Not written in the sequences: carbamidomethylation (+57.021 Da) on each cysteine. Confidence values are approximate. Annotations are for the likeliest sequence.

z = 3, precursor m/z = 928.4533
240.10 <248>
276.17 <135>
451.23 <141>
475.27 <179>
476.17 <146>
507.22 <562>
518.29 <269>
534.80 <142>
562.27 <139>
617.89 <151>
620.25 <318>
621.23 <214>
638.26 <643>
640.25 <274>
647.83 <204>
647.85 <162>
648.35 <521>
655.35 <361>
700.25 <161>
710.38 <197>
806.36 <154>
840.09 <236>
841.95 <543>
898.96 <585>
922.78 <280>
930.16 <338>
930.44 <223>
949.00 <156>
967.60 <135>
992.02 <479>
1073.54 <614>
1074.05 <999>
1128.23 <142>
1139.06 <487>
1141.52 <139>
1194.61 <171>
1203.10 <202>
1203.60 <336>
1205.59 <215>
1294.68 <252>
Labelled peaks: 276.17 -> y2 +TR | 518.29 -> y4 +LE | 655.35 -> y5 +H | 534.80 -> y9++ | 1294.68 -> y11 +PE | 647.83 -> y11++ | 841.95 -> y14++ +FQL | 898.96 -> y15++ +N | 992.02 -> y17++ +SV | 1073.54 -> y18++ +Y | 1139.06 -> y19++ +M | 1203.10 -> y20++ +Q | 507.22 -> b4 | 638.26 -> b5 +M | 475.27 -> y8-H2O++ | 620.25 -> b5-H2O | 621.23 -> b5-NH3 | 922.78 -> precursor-NH3+++ | 1203.60 -> y20++ isotope
Call: YSQQMYSVNFQLPETQALHLETR
Match probability: 99%
Mods: none
Formula: C123H187N33O39S
Calculated monoisotopic mass: 2782.3385 Da
Explained intensity: 57%
Bonds covered: 11 of 22
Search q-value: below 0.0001
Observed mass: 2782.338 Da
Order not fixed by the main ion series: Y1-Q3, S7-V8, F10-L12, P13-E14, T15-L18, L20-E21, T22-R23

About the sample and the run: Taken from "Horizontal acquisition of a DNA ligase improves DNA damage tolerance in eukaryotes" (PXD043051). The sample was prepared from Adineta vaga. Proteolytic enzyme: trypsin. The mass spectrometer was timsTOF Pro.